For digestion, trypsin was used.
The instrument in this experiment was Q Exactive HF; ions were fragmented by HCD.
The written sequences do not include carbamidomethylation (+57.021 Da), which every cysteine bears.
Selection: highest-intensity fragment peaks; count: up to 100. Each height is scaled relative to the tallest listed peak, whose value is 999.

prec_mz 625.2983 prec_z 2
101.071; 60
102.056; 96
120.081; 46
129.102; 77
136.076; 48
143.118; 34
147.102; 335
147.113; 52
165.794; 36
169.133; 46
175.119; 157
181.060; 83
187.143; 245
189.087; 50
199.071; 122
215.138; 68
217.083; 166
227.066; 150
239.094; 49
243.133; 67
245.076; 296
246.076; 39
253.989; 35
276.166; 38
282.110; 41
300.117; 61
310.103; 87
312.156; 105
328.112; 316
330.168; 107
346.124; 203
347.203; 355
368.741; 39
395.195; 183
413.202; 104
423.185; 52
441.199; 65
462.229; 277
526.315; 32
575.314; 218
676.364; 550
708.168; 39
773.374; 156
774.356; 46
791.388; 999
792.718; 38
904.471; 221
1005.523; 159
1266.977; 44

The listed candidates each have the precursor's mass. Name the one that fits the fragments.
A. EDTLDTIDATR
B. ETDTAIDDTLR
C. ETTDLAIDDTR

The answer is EDTLDTIDATR, option A.

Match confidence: 0.99
Assigned peaks: 175.119 -> y1 +R; 276.166 -> y2 +T; 347.203 -> y3 +A; 462.229 -> y4 +D; 575.314 -> y5 +I; 676.364 -> y6 +T; 791.388 -> y7 +D; 904.471 -> y8 +L; 1005.523 -> y9 +T; 245.076 -> b2 +ED; 346.124 -> b3 +T; 330.168 -> y6-NH3^2; 773.374 -> y7-H2O; 774.356 -> y7-NH3; 227.066 -> b2-H2O; 328.112 -> b3-H2O; 441.199 -> b4-H2O; 102.056 -> a1; 217.083 -> a2; 187.143 -> internal-TL-CO; 215.138 -> internal-TL